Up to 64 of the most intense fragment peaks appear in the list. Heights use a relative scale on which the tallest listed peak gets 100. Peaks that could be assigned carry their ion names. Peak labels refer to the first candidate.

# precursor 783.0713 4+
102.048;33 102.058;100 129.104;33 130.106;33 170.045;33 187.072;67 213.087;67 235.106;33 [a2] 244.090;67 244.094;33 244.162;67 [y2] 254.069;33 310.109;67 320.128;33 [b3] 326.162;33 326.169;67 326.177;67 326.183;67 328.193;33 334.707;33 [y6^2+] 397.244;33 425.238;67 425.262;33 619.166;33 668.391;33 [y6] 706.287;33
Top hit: FDGAEGEGEGEGEGEEDS[Phospho]DNEELPDLVKP, weak, 60%
Precursor neutral mass: 3128.256 Da

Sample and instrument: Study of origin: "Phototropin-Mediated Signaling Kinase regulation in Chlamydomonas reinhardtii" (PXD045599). Source species: Chlamydomonas reinhardtii. The proteins were cleaved with trypsin. The instrument was TripleTOF 5600.